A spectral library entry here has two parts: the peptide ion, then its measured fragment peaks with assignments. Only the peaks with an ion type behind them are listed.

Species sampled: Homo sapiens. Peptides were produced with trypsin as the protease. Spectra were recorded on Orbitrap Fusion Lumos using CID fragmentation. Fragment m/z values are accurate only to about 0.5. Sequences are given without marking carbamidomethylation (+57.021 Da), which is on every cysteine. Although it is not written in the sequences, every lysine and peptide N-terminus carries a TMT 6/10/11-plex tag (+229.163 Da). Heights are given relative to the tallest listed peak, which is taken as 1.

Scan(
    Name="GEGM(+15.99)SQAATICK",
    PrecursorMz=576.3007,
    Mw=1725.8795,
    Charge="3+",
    productMz=[325.3,375.7,376.4,409.3,418.3,437.9,453.8,489.3,530.9,536.4,537.4,539.9,570.4,587.4,596.4,620.4,649.5,667.5,676.4,750.5,803.5,821.6,835.5,874.6,906.5,977.5,1060.6,1078.6],
    intensity=[0.028,0.039,0.108,0.035,0.042,0.033,0.236,0.110,0.367,1.000,0.033,0.270,0.120,0.840,0.178,0.032,0.094,0.022,0.061,0.066,0.035,0.022,0.053,0.019,0.045,0.040,0.100,0.024],
    label=["y3²⁺","y4²⁺","y1","b6-H2O²⁺","b6²⁺","y6-H2O²⁺","b7²⁺","b8²⁺","b9-H2O²⁺","y2","y2 iso1","b9²⁺","p-H2O³⁺","b10-H2O²⁺","b10²⁺","b4","y3","b11-H2O²⁺","b11²⁺","y4","y5-H2O","y5","b6","y6-H2O","b7","b8","b9-H2O","b9"]
)
Match probability: 99%

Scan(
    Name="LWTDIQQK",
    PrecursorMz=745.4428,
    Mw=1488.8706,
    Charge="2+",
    productMz=[343.3,376.3,504.4,632.5,736.6,944.5,961.7,1147.8],
    intensity=[0.397,0.401,0.234,0.398,1.000,0.252,0.215,0.421],
    label=["b1","y1","y2","y3","p-H2O²⁺","y6-NH3","y6","y7"]
)
Match probability: 98%

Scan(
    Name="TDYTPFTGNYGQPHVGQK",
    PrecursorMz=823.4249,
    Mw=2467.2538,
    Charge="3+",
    productMz=[376.3,446.3,447.8,561.4,660.4,686.4,695.5,710.4,797.7,880.1,894.7,895.7,905.1,954.6,1004.8,1012.2,1079.7,1574.8],
    intensity=[0.241,0.183,0.499,0.882,0.508,0.242,0.240,0.499,0.215,0.216,1.000,0.171,0.536,0.605,0.163,0.219,0.168,0.554],
    label=["y1","b2","y6²⁺","y3","y4","b10-H2O²⁺","b10²⁺","b4","y5","y14²⁺","y6","y6 iso1","b14²⁺","b6 or b15²⁺","y7-H2O","y16²⁺","y8","b12"]
)
Match probability: 99%

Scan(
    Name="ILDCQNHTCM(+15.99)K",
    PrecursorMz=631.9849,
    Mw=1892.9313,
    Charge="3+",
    productMz=[555.9,571.5,606.4,626.1,662.4,683.4,784.5,859.6,973.6],
    intensity=[0.529,1.000,0.609,0.769,0.739,0.452,0.480,0.241,0.397],
    label=["b7²⁺","b3","b8²⁺","p-H2O³⁺","y8²⁺","y3","y4","b5","b6"]
)
Match probability: 99%

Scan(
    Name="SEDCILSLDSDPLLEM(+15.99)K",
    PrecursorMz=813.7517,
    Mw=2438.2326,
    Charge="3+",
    productMz=[376.4,488.6,518.1,523.4,565.5,652.4,653.4,765.5,766.6,834.5,835.4,838.3,947.6,948.6,975.7,1034.6,1090.7,1147.7,1464.8],
    intensity=[0.491,1.000,0.250,0.486,0.335,0.727,0.331,0.408,0.212,0.302,0.186,0.355,0.591,0.335,0.846,0.235,0.223,0.186,0.500],
    label=["y1","y6²⁺","b7²⁺","y2","b8-H2O²⁺","y3","y3 iso1","y4","y4 iso1","b5","b5 iso1","b13²⁺","b6","b6 iso1","y6","b7","y7","b8","b11"]
)
Match probability: 99%